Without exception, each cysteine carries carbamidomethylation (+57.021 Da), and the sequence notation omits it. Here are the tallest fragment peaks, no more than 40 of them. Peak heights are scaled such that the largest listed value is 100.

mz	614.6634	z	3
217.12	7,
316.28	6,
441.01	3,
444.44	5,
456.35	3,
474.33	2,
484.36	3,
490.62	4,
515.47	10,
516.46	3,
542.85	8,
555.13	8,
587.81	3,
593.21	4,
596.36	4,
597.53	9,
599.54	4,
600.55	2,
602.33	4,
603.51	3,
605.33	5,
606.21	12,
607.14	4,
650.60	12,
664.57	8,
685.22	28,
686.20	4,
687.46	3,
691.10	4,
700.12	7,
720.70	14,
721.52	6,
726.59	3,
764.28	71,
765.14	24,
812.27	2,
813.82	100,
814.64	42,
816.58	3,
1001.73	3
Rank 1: SEVSAFLEVHDIAGLVR (prob. 99%)
PTMs: none; Chemical formula: C82H132N22O26; Share of listed intensity explained: 62%; Cleavages seen: 9 of 16; Protein match: Obg-like ATPase 1 (SELMODRAFT_158442, D8SQ90); Protein positions: 87-103; Taxon: Selaginella moellendorffii
Peak annotations: 217.12 -> b2+; 316.28 -> b3+; 441.01 -> y8++; 444.44 -> y4+; 456.35 -> b5-H2O+; 474.33 -> b5+; 490.62 -> y9++; 515.47 -> y5+; 516.46 -> y5+ iso1; 555.13 -> y10++; 664.57 -> b12++; 685.22 -> y12++; 700.12 -> b13++; 720.70 -> y13++; 726.59 -> y7-NH3+; 764.28 -> y14++; 813.82 -> y15++

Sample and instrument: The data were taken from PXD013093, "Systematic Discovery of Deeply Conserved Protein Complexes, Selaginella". Taxonomy: Selaginella moellendorffii. The sample: run type: fraction series; material: green tissue; extract: native protein extract, size exclusion chromatography; fraction: SEC fraction 30. Proteins were cut into peptides with trypsin. The instrument was Orbitrap Fusion Lumos. Fragment masses are of low resolution, good to about 0.5 m/z.